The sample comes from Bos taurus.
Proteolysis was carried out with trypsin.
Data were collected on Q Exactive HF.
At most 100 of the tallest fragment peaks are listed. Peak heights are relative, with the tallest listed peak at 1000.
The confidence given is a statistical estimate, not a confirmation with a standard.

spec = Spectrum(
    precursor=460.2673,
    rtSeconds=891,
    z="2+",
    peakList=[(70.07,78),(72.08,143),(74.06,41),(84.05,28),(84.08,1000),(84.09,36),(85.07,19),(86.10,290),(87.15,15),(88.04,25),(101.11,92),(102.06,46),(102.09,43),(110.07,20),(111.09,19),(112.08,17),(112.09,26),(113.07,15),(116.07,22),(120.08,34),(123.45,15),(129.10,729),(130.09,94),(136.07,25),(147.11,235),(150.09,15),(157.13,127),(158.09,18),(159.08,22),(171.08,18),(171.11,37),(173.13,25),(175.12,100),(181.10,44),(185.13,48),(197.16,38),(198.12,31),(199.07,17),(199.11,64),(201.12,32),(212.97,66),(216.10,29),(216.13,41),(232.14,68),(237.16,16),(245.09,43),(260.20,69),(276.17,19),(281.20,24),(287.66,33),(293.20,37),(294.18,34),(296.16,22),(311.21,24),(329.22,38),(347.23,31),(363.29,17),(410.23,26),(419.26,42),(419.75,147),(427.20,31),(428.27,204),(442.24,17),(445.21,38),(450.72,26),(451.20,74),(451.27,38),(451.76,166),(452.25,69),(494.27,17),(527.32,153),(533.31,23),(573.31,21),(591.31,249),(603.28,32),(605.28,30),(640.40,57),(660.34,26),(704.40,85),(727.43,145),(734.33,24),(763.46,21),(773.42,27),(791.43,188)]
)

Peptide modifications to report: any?
Yes. Modification list: oxidation on M5.

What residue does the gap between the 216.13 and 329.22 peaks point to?
The separation is 113.09, consistent with leucine or isoleucine (L/I) at residue mass 113.08.

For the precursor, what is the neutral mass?
918.520 Da; that is (m/z − 1.00728) times 2.

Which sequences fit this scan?
KSLPM(ox)SLK
Match confidence: 99%

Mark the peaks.
m/z 70.07: Imm-P
m/z 84.08: Imm-K-NH3
m/z 86.10: Imm-L/I
m/z 101.11: a1
m/z 129.10: y1-H2O
m/z 130.09: y1-NH3
m/z 147.11: y1
m/z 198.12: b2-H2O
m/z 199.11: b2-NH3
m/z 216.13: b2
m/z 260.20: y2
m/z 296.16: y5^2
m/z 311.21: b3-H2O
m/z 329.22: b3
m/z 347.23: y3
m/z 428.27: p-CH4SO^2
m/z 445.21: int. SLPM(ox)
m/z 451.27: p-H2O^2
m/z 451.76: p-NH3^2
m/z 494.27: y4
m/z 527.32: y5-CH4SO
m/z 573.31: b5
m/z 591.31: y5
m/z 640.40: y6-CH4SO
m/z 660.34: b6
m/z 704.40: y6
m/z 727.43: y7-CH4SO
m/z 773.42: b7
m/z 791.43: y7